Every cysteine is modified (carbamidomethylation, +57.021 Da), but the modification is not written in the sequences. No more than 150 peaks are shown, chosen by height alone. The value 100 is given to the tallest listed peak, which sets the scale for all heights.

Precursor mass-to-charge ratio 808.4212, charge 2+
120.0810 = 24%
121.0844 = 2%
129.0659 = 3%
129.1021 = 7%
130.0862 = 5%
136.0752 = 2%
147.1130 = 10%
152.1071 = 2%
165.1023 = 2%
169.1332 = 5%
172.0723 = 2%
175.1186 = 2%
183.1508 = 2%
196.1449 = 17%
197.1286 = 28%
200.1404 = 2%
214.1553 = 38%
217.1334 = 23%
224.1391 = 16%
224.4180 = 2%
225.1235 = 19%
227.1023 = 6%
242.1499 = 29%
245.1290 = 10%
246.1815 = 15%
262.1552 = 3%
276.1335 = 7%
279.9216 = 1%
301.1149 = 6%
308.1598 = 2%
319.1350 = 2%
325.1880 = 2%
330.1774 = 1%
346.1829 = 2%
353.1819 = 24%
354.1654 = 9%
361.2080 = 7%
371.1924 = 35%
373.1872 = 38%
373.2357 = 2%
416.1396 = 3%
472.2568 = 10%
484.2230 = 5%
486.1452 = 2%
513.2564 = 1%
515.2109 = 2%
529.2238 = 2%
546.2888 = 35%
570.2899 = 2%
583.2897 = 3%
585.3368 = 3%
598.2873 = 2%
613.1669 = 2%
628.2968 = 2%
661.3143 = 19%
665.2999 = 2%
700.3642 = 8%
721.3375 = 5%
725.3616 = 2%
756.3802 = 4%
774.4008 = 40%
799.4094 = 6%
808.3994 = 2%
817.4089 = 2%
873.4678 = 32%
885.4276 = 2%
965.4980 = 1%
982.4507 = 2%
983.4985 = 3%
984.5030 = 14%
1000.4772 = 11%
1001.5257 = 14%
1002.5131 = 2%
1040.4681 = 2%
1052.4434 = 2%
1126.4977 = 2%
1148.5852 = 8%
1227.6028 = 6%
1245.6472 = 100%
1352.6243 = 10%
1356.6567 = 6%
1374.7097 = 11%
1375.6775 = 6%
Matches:
1) QLEPFQVLDGQDVK: 0.99
Modified residues: none
Calculated monoisotopic mass: 1614.8253 Da
Mass error: +1.6 ppm
Matched intensity: 77%
Backbone bonds with an ion: 11 of 13
Residues whose order the peaks leave open: Q1-L2, G10-Q11
Fragment assignments:
120.0810: immonium F
121.0844: immonium F iso1
129.1021: y1-H2O
130.0862: y1-NH3
147.1130: y1
214.1553: a2
217.1334: PF-CO internal
224.1391: b2-H2O
225.1235: b2-NH3
227.1023: EP internal
242.1499: b2
245.1290: PF internal
246.1815: y2
276.1335: FQ internal
301.1149: DGQ internal
353.1819: b3-H2O
354.1654: b3-NH3
361.2080: y3
371.1924: b3
373.1872: PFQ internal
416.1396: DGQD internal
472.2568: PFQV internal
546.2888: y5
585.3368: PFQVL internal
598.2873: b5-NH3
661.3143: y6
700.3642: PFQVLD internal
725.3616: b6-H2O
774.4008: y7
799.4094: precursor-H2O^2
873.4678: y8
984.5030: y9-NH3
1001.5257: y9
1148.5852: y10
1245.6472: y11

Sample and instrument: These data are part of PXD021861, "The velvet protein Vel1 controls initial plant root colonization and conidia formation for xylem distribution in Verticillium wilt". The sample was obtained from Verticillium dahliae JR2. Mycelium grown 72 h in potato dextrose medium; lysate GFP-Trap pull-down, glycine elution, chloroform-methanol precipitation, RapiGest, trypsin digestion, StageTip cleanup; nanoLC on PepMap C18 50 cm column, Q Exactive HF, HCD, label-free quantification. Sample conditions: strain: JR2; material: mycelium; medium: potato dextrose medium; time: 72 h growth; extract: GFP-Trap affinity pull-down. Digested with trypsin. Recorded on Q Exactive HF. Charge deconvolution was applied to those fragments whose charge was readable.